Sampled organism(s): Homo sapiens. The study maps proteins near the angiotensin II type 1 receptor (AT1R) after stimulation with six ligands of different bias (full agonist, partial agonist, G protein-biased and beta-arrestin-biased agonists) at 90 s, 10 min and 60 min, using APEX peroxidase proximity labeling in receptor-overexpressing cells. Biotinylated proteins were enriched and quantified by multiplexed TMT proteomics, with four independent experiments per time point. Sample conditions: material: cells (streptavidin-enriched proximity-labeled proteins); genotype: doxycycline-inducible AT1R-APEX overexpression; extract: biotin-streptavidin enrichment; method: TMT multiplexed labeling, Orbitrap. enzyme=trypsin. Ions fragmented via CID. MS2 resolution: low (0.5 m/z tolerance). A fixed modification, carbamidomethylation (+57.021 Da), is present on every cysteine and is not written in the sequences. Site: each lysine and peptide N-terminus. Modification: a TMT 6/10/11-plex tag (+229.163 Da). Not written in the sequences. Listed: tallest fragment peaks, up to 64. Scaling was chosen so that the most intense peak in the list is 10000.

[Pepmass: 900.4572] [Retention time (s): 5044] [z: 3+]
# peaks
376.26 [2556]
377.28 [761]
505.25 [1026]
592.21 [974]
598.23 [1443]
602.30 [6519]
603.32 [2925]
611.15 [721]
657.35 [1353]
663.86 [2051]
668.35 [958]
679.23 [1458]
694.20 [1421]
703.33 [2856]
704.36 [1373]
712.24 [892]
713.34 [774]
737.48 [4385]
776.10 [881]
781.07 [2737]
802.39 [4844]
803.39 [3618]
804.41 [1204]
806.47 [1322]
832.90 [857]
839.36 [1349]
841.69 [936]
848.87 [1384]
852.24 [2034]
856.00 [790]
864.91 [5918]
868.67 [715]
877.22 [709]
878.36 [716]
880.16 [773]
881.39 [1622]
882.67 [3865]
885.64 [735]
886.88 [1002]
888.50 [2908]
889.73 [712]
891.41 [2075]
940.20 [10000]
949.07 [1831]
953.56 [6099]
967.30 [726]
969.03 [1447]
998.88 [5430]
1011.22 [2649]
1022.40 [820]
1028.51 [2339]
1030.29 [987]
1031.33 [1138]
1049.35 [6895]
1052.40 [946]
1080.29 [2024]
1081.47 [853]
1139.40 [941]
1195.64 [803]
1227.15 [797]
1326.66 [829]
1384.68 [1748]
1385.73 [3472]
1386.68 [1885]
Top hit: NPLNLADLDMFSSVNCSSEK
Certainty: very strong
Modifications: only the fixed ones | Elemental formula: C109[13C]8H189N27[15N]2O39S2 | Theoretical neutral mass: 2698.3348 Da | Error: +5.5 ppm | Bonds covered: 14 of 19 | Protein match: Synergin gamma (SYNRG, Q9UMZ2) | Protein's organism: Homo sapiens | Measured neutral mass: 2698.350 Da
Assignments: y(1) (376.26); y(1) 13C (377.28); y(2) (505.25); y(3) (592.21); b(10)^2 (663.86); b(4) (668.35); y(4) (679.23); b(11)^2 (737.48); b(5) or b(12)^2 (781.07); y(5) (839.36); b(6) (852.24); b(14)-18^2 (864.91); y(6) (953.56); b(7) (967.30); b(16)^2 (1011.22); y(7) (1052.40); b(8) (1080.29); b(8) 13C (1081.47); y(8) (1139.40); b(10) (1326.66)